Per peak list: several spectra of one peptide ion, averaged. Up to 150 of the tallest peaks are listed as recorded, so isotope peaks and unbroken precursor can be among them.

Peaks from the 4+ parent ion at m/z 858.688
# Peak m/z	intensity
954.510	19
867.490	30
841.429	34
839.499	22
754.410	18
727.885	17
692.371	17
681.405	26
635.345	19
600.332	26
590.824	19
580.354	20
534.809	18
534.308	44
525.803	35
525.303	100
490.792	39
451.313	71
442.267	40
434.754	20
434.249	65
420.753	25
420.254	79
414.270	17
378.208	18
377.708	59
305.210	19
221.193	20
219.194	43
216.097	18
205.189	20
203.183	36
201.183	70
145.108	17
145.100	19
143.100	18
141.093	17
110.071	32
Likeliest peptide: (itraq8)-HTGPGILSMANAGANTNGSQFFIC(cam)TEK(itraq8), 99%
Modified residues: an iTRAQ 8-plex tag on the N-terminus, carbamidomethylation on C24 and an iTRAQ 8-plex tag on K27
Molecular formula: C134[13C]14H235N41[15N]2O46S2
Matched intensity: 67%
Protein match: Peptidyl-prolyl cis-trans isomerase CYP19-1 (CYP19-1, Q38900)
Organism: Arabidopsis thaliana
Order not fixed by the main ion series: T2-G3, P4-G5, M9-A10, G13-F22
What each peak is: Imm-H = 110.071, int(NT) = 216.097, whole tag = 305.210, b5²⁺ = 377.708, b5²⁺+i = 378.208, a1 = 414.270, b6²⁺ = 434.249, b6²⁺+i = 434.754, b1 = 442.267, y1 = 451.313, b7²⁺ = 490.792, b2-H2O = 525.303, b8²⁺ = 534.308, b8²⁺+i = 534.809, y2 = 580.354, b9-H2O²⁺ = 590.824, b3 = 600.332, b10²⁺ = 635.345, y3 = 681.405, b11²⁺ = 692.371, b12²⁺ = 727.885, b5 = 754.410, a6 = 839.499, y4 = 841.429, b6 = 867.490, y5 = 954.510

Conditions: The sample was obtained from Arabidopsis thaliana. Tandem mass spectra were obtained by HCD.